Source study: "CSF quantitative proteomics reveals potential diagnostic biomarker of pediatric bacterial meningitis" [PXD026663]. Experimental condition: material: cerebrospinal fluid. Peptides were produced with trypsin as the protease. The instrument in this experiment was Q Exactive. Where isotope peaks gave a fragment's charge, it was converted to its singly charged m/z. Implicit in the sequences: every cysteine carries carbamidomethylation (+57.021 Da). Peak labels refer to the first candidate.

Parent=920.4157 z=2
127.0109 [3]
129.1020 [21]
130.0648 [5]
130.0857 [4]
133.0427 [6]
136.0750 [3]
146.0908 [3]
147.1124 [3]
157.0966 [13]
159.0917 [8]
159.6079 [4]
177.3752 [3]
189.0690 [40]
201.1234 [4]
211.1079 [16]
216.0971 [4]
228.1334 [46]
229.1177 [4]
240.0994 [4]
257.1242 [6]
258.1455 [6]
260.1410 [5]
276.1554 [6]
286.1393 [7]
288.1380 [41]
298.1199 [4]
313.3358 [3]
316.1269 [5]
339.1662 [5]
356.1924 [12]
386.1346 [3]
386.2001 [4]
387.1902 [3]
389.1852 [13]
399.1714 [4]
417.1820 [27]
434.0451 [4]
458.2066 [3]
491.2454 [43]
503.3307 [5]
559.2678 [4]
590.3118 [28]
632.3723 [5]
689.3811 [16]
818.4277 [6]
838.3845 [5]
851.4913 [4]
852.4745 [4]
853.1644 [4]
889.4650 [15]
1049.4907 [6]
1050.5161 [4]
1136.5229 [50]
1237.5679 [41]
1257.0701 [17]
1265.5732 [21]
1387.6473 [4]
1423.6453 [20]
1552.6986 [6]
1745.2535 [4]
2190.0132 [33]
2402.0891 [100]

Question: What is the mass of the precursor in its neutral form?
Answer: Computed: 1838.817 Da. Method: (m/z − 1.00728) × 2.

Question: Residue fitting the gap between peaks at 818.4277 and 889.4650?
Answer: The distance between the peaks is 71.0373, which fits the residue mass of alanine (A), 71.0371.

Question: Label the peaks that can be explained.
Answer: 1136.5229 y10 | 491.2454 y4 | 288.1380 b3 | 1237.5679 y11 | 189.0690 b2 | 590.3118 y5 | 417.1820 b4 | 129.1020 y1-H2O | 1423.6453 y12 | 211.1079 internal VE-H2O | 689.3811 y6 | 889.4650 y8 | 157.0966 internal GV | 389.1852 a4 | 159.0917 imm(W) | 286.1393 internal GVE | 1552.6986 y13 | 133.0427 imm(C(cam)) | 258.1455 y2-H2O | 818.4277 y7 | 276.1554 y2 | 1049.4907 y9 | 316.1269 internal EW | 260.1410 a3 | 298.1199 internal EW-H2O | 201.1234 internal VE-CO | 216.0971 internal SQ | 386.2001 y3-H2O | 229.1177 internal VE | 399.1714 b4-H2O | 130.0857 y1-NH3 | 147.1124 y1 | 387.1902 y3-NH3

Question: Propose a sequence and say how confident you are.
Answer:
- MGVEWTSCAEVVSQEK - confident, 99%

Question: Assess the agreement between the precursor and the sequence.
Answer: That is an error of -0.6 ppm, since the calculated m/z is 920.4162.